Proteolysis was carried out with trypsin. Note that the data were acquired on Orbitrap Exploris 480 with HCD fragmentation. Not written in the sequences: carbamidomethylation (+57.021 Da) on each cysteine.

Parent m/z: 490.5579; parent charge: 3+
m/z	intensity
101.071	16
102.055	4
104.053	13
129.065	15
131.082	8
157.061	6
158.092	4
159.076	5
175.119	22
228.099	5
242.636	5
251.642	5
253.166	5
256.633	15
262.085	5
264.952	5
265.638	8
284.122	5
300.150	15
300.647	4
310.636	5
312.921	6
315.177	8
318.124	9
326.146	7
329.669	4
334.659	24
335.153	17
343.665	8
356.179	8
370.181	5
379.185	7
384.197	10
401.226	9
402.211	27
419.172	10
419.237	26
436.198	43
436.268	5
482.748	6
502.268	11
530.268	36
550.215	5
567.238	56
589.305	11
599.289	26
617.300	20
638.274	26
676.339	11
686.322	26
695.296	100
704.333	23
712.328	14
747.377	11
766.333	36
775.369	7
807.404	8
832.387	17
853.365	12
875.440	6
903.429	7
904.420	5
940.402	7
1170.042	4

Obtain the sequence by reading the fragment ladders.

With a charge of 3+, the precursor at m/z 490.5579 amounts to 1468.652 Da as a neutral molecule.

The y-ion series, read from the C-terminus, with a start of 19.018 (water plus a proton):
y1 175.119: +156.101 = R
y2 335.153: +160.034 = C(+57.02)
y3 436.198: +101.045 = T
y4 567.238: +131.040 = M
y5 638.274: +71.036 = A
y6 695.296: +57.022 = G
y7 766.333: +71.037 = A
y8 853.365: +87.032 = S
y9 940.402: +87.037 = S
Remainder from the last y ion to MH+: 529.26 = residues left unassigned

b ladder as read from the N-terminus, with a proton (1.007) as the base:
b? 315.177: +314.170 = a gap, perhaps K + W
b? 402.211: +87.034 = S
b? 530.268: +128.057 = Q
b? 617.300: +87.032 = S
b? 704.333: +87.033 = S
b? 775.369: +71.036 = A
b? 832.387: +57.018 = G
b? 903.429: +71.042 = A

The steps fix (314.170 Da)SQSSAGAMTCR, where a mass stands for residues that they leave open.

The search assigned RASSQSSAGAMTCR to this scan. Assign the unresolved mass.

Gap 314.170 -> RAS (314.170)
The whole peptide comes to 1468.651 Da, against 1468.652 measured.

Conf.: 0.99
Assigned peaks: 101.071 imm(Q); 104.053 imm(M); 129.065 internal AG; 131.082 internal AS-CO; 158.092 b3 2+; 159.076 internal AS; 175.119 y1; 256.633 b5-H2O 2+; 262.085 internal TC; 265.638 b5 2+; 284.122 y4 2+; 300.150 b6-H2O 2+; 310.636 y5-H2O 2+; 315.177 b3; 318.124 y2-NH3; 335.153 y2; 343.665 b7-H2O 2+; 379.185 b8-H2O 2+; 384.197 b4-H2O; 402.211 b4; 419.172 y3-NH3; 436.198 y3; 530.268 b5; 550.215 y4-NH3; 567.238 y4; 589.305 a6; 599.289 b6-H2O; 617.300 b6; 638.274 y5; 676.339 a7; 686.322 b7-H2O; 695.296 y6; 704.333 b7; 747.377 a8; 766.333 y7; 775.369 b8; 832.387 b9; 853.365 y8; 903.429 b10; 940.402 y9